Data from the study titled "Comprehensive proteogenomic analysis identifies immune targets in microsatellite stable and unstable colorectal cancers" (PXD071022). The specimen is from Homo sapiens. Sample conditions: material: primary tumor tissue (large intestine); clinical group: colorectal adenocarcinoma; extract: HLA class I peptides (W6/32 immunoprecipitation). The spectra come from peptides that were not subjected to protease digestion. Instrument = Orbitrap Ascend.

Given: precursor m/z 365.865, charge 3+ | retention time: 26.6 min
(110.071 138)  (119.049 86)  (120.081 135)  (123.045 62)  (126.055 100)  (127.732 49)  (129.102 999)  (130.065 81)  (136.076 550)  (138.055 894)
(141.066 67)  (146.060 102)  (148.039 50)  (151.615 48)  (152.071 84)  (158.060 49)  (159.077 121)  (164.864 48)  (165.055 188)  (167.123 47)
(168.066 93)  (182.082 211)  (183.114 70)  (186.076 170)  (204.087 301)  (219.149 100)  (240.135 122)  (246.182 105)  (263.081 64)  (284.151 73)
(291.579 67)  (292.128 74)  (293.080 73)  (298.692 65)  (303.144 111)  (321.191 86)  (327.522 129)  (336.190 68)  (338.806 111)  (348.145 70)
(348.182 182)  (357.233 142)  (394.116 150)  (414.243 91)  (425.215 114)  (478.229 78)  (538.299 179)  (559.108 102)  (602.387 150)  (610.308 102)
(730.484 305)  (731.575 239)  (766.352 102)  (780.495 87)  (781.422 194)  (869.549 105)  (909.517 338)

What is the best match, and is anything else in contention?
DAKDKLRSY
Estimated probability: 99%

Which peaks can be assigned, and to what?
136.076 immonium Y | 159.077 a2 | 182.082 y1 | 327.522 y8^3 | 336.190 b6^2 | 414.243 b7^2 | 425.215 y3 | 538.299 y4 | 781.422 y6 | 909.517 y7